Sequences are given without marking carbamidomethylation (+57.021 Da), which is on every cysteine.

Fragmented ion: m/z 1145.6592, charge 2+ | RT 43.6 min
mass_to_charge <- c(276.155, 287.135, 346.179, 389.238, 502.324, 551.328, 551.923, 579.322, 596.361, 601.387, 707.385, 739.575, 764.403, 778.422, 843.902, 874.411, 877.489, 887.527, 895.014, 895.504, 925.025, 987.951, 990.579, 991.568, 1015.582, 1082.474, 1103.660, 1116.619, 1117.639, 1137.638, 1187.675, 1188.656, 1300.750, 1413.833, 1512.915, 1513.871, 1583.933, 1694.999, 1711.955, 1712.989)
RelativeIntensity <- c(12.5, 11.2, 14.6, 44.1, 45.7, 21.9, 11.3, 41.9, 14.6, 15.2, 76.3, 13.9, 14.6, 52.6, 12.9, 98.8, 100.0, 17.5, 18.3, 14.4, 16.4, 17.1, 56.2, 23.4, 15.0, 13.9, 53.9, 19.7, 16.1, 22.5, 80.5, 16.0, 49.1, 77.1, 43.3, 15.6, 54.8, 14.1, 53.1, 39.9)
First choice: IISQHQAVIIATQSAQVLLEK, very strong, 99%
Formula: C102H176N28O31
Theoretical neutral mass: 2289.3056 Da
Share of listed intensity explained: 69%
Backbone bonds with an ion: 14 of 20
From protein: Dystonin (DST, Q03001)
Organism: Homo sapiens
Measured neutral mass: 2289.304 Da
Order not fixed by the main ion series: I1-Q4, S14-Q16, E20-K21
Fragment assignments:
- y2, 276.155
- internal-QSA, 287.135
- y3, 389.238
- y4, 502.324
- a5, 551.328
- b5, 579.322
- y5, 601.387
- b6, 707.385
- b7, 778.422
- b8, 877.489
- y8, 887.527
- b17^2, 895.014
- y17^2, 925.025
- b9, 990.579
- y9, 1015.582
- b10, 1103.660
- y10, 1116.619
- y11, 1187.675
- y12, 1300.750
- y13, 1413.833
- y14, 1512.915
- y15, 1583.933
- y16-NH3, 1694.999

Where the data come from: The sample originates from Homo sapiens. Experimental condition: run type: fraction series; strain: MHCC97H; material: cells; health: hepatocellular carcinoma; method: Q Exactive, data-dependent LC-MS/MS; fraction: fraction 19. The fragmentation method was HCD.